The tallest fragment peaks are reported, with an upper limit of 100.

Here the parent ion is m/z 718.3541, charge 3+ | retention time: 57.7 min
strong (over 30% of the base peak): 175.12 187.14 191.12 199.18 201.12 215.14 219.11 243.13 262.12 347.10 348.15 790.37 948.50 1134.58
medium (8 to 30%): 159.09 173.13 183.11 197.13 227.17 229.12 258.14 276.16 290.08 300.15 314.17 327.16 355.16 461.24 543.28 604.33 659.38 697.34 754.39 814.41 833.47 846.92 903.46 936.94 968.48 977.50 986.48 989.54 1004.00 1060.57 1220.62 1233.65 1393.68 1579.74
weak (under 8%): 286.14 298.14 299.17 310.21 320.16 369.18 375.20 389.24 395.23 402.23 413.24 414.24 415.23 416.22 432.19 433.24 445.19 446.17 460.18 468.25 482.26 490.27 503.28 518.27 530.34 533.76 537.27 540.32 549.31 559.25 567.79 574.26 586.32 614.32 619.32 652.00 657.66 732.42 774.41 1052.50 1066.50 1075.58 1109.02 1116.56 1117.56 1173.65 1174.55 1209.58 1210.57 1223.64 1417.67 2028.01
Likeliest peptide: FAELLGEC(cam)VWDTKTNLEK [fairly high, 90%]
Modified residues: carbamidomethylation on C8 | Elemental formula: C96H149N23O31S | Calculated monoisotopic mass: 2152.0511 Da | Precursor mass error: -4.9 ppm | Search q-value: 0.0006 | Residues the ladder does not order: F1-A2, G6-E7, E17-K18
Matched peaks: 219.11 [b2]; 191.12 [a2]; 348.15 [b3]; 1134.58 [y9]; 215.14 [int EL-CO]; 790.37 [y13^2]; 199.18 [int LL-CO]; 948.50 [y8]; 347.10 [int GEC(cam)]; 243.13 [int EL]; 159.09 [imm. W]; 833.47 [y7]; 846.92 [y14^2]; 314.17 [int AEL]; 258.14 [y2-H2O]; 227.17 [int LL]; 903.46 [y15^2]; 461.24 [b4]; 604.33 [y5]; 697.34 [y11^2]; 1233.65 [y10]; 300.15 [int LGE]; 276.16 [y2]; 1393.68 [y11]; 1579.74 [y13]; 290.08 [int EC(cam)]; 460.18 [int LGEC(cam)]; 433.24 [a4]; 732.42 [y6]; 320.16 [a3]; 446.17 [int GEC(cam)V]; 567.79 [y9^2]; 1117.56 [y9-NH3]; 503.28 [y4]; 1116.56 [y9-H2O]; 586.32 [y5-H2O]; 389.24 [y3]; 413.24 [int ELLG]

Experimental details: The digestion used trypsin. The instrument was Q Exactive HF.